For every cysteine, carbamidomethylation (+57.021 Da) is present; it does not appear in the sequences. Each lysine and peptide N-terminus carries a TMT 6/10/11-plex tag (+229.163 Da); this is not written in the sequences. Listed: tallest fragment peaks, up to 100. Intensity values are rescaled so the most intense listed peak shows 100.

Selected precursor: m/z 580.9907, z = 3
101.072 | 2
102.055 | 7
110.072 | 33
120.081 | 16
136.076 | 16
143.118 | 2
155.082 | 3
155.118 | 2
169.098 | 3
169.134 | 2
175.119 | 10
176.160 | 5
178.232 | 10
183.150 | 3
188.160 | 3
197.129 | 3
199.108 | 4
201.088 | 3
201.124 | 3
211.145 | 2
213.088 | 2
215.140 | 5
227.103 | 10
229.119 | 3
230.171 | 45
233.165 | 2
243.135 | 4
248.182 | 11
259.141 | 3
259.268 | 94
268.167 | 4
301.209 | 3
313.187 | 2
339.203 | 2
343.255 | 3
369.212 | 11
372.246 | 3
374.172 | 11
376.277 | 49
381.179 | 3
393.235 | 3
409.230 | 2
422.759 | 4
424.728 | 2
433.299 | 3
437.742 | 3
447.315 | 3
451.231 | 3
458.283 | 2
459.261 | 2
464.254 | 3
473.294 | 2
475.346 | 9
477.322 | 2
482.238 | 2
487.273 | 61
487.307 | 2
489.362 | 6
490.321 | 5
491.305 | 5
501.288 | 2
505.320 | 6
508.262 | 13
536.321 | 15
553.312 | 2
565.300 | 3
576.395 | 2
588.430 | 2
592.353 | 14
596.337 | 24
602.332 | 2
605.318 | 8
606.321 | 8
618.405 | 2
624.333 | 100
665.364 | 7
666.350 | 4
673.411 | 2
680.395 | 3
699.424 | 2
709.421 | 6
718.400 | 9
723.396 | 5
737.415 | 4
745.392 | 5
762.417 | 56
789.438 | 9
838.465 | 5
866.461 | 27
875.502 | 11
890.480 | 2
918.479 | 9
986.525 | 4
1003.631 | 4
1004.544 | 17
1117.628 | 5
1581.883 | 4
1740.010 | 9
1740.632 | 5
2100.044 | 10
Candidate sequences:
1) AAN[+0.9840]HLEIPEFLTR (confidence 99%)
Modifications: deamidation on N3 | Molecular formula: C76[13C]4H126N19[15N]O23 | Calculated mass: 1739.9409 Da | Precursor mass error: +5.4 ppm | Intensity explained: 55% | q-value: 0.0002 | Source protein: Uncharacterized protein YkrK (ykrK, O31656) | Protein's organism: Bacillus subtilis | Observed mass: 1739.950 Da
Peak identities: 624.333 = b(4) | 487.273 = b(3) | 762.417 = y(6) | 230.171 = cleaved tag | 110.072 = immonium H | 866.461 = b(6) | 596.337 = a(4) | 1004.544 = y(8) | 120.081 = immonium F | 536.321 = y(4) | 374.172 = internal PEF | 875.502 = y(7) | 369.212 = b(5)²⁺ | 175.119 = y(1) | 227.103 = internal PE | 606.321 = b(4)-H2O | 102.055 = immonium E | 665.364 = y(5) | 709.421 = a(5) | 745.392 = y(6)-NH3 | 1117.628 = y(9) | 215.140 = internal LT | 838.465 = a(6) | 243.135 = internal LE | 199.108 = internal PE-CO | 737.415 = b(5) | 986.525 = y(8)-H2O | 197.129 = internal LT-H2O | 372.246 = b(2) | 183.150 = internal IP-CO | 301.209 = b(1) | 259.141 = y(2)-NH3 | 211.145 = internal IP | 424.728 = b(6)-H2O²⁺

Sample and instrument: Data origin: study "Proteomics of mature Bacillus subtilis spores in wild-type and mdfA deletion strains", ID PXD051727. Taxonomy: Bacillus subtilis PY79. Experimental condition: strain: PY79; material: mature spores; extract: high pH reversed-phase peptide fraction; fraction: 3. The proteins had been digested by trypsin. Measurements were performed with Orbitrap Fusion as the instrument.